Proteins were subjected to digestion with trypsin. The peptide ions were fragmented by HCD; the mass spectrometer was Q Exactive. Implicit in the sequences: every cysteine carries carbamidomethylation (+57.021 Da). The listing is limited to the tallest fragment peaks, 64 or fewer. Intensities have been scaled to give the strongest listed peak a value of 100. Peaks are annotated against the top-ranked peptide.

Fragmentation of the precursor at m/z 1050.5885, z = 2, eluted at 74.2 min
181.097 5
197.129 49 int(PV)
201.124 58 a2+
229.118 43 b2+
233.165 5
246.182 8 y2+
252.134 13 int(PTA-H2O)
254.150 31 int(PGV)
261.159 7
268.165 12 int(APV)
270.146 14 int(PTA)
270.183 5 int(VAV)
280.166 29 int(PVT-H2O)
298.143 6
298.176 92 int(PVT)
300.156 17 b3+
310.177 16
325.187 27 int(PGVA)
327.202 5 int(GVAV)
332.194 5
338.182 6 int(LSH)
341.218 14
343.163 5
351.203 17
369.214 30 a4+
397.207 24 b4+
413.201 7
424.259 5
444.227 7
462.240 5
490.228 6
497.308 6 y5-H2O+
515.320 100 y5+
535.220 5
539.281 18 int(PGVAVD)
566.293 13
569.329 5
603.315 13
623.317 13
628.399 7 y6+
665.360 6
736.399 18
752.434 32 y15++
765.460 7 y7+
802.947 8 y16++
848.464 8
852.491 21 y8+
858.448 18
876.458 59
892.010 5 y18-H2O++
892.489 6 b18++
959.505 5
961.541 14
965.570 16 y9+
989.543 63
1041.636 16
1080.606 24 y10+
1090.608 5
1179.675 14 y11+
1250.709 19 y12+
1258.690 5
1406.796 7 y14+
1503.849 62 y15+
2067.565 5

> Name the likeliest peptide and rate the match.
DIAPVTPGVAVDLSHIPTAVK
Reliability: high

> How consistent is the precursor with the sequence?
The calculated m/z comes out at 1050.5886, for an error of -0.1 ppm.

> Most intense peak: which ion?
The signal at m/z 515.320 corresponds to y5+, namely the last 5 residues (PTAVK), charge 1+.

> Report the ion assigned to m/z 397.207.
The peak at m/z 397.207 belongs to b4+, i.e. the first 4 residues (DIAP), charge 1+.

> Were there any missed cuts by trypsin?
The peptide contains none.